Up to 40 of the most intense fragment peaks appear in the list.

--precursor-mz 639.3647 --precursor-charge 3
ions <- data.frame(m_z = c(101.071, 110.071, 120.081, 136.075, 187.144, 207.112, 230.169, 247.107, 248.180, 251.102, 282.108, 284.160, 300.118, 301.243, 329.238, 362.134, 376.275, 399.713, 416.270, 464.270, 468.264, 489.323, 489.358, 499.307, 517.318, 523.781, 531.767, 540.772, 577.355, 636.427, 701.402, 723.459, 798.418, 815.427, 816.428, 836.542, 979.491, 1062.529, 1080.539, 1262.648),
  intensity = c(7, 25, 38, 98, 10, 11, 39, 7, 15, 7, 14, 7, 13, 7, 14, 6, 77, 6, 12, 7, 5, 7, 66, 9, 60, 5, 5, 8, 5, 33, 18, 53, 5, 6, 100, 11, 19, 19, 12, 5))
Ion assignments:
| m/z | ion |
|---|---|
| 376.28 | y1 +K(+229.16) |
| 489.36 | y2 +L |
| 636.43 | y3 +F |
| 723.46 | y4 +S |
| 836.54 | y5 +L |
| 329.24 | b1 +(+229.16)-V |
| 416.27 | b2 +S |
| 517.32 | b3 +T |
| 701.40 | b5 +PS |
| 816.43 | b6 +D |
| 979.49 | b7 +Y |
| 1080.54 | b8 +T |
| 499.31 | b3-18 |
| 798.42 | b6-18 |
| 1062.53 | b8-18 |
| 1262.65 | b10-18 |
| 301.24 | a1 |
| 489.32 | a3 |
| 282.11 | int(PSD-18) |
| 300.12 | int(PSD) |
| 120.08 | imm(F) |
| 136.08 | imm(Y) |
| 230.17 | tag ion |
Best match: (+229.16)-VSTPSDYTLSFLK(+229.16), 0.99
PTMs: a TMT 6/10/11-plex tag on the N-terminus and a TMT 6/10/11-plex tag on K13 | Formula: C83[13C]8H144N16[15N]2O26 | Monoisotopic mass: 1915.0708 Da | Error: +0.8 ppm | Share of listed intensity explained: 84% | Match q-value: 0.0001 | From protein: Menin (MEN1, O00255) | Species: Homo sapiens | Order not shown by the fragments: P4-S5

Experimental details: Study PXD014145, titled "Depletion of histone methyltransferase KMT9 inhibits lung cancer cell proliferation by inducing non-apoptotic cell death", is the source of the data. The sample analysed here came from Homo sapiens. Conditions of this sample: strain: A549; material: cells; time: 3 days after transfection; medium: DMEM with 10% fetal calf serum; mixed conditions: siControl and siKMT9alpha knock-down, 4 replicates each. Protease: trypsin. Data were collected with HCD fragmentation on Q Exactive.